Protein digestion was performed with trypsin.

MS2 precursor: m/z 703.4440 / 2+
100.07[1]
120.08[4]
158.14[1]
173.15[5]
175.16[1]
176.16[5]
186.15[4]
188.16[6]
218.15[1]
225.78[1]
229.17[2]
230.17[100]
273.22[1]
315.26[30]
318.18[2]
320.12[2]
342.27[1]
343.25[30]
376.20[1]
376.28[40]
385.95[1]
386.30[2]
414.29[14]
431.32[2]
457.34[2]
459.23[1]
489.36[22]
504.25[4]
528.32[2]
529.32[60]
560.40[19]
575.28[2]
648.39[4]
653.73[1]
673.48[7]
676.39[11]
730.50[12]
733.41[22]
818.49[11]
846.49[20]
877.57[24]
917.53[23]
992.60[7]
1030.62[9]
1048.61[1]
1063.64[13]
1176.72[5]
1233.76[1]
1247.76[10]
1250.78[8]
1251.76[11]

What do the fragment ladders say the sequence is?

The precursor's neutral mass is 1404.873 Da, given m/z 703.4440 and charge 2+.

y-ion ladder, read starting at the C-terminus, from H2O plus a proton (19.018):
y1 376.28: +357.26 = K(+229.16)
y2 489.36: +113.08 = L/I
y3 560.40: +71.04 = A
y4 673.48: +113.08 = L/I
y5 730.50: +57.02 = G
y6 877.57: +147.07 = F
y7 992.60: +115.03 = D
y8 1063.64: +71.04 = A
Whole peptide (MH+) minus the last y ion: 342.24 = L/I with the terminal +229.16

b series | from N-terminus | start H+ (1.007):
b1 343.25: +342.24 = L/I with the terminal +229.16
b2 414.29: +71.04 = A
b3 529.32: +115.03 = D
b4 676.39: +147.07 = F
b5 733.41: +57.02 = G
b6 846.49: +113.08 = L/I
b7 917.53: +71.04 = A
b8 1030.62: +113.09 = L/I
Delta (MH+ - H2O - last b): 357.25 = K(+229.16)

The matching peptide is [TMT6plex]-IADFGLALK[TMT6plex]; 1404.875 Da is its calculated mass. Caveat: nothing in these steps tells L from I.

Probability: 99%
Ions assigned:
230.17,whole tag
529.32,b3
376.28,y1
343.25,b1
315.26,a1
877.57,y6
917.53,b7
489.36,y2
733.41,b5
846.49,b6
560.40,y3
414.29,b2
1063.64,y8
730.50,y5
676.39,b4
818.49,a6
1030.62,b8
673.48,y4
992.60,y7
120.08,Imm-F
648.39,a4
386.30,a2
318.18,FGL internal
320.12,DFG internal